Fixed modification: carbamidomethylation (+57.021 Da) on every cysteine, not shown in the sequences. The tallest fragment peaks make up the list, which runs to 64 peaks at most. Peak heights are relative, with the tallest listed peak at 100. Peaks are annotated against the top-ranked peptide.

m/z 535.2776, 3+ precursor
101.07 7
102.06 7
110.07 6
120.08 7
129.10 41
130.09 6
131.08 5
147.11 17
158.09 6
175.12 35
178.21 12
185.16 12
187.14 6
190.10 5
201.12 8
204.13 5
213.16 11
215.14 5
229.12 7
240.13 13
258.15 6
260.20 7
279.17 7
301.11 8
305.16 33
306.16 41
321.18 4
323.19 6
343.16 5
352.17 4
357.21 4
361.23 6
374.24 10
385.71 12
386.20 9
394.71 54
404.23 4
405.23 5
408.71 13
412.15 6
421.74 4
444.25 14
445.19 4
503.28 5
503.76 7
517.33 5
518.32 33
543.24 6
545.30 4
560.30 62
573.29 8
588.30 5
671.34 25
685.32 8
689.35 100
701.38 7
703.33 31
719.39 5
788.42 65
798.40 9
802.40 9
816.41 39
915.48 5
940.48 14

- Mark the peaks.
  102.06 Imm-E; 129.10 y_1-H2O+; 130.09 y_1-NH3+; 147.11 y_1+; 185.16 internal-IV-CO; 201.12 internal-VE-CO; 213.16 internal-IV; 229.12 internal-VE; 260.20 y_2+; 301.11 internal-GEN; 343.16 b_6-H2O++; 352.17 b_6++; 357.21 y_3-NH3+; 374.24 y_3+; 385.71 y_7-H2O++; 386.20 y_7-NH3++; 394.71 y_7++; 408.71 b_7++; 445.19 internal-SDEI; 503.28 y_4+; 560.30 y_5+; 573.29 y_10++; 671.34 y_6-H2O+; 685.32 b_6-H2O+; 689.35 y_6+; 703.33 b_6+; 788.42 y_7+; 798.40 b_7-H2O+; 816.41 b_7+; 915.48 b_8+

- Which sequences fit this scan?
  {"N[Deamidated]KKSDEIVEGENLK": "very strong"}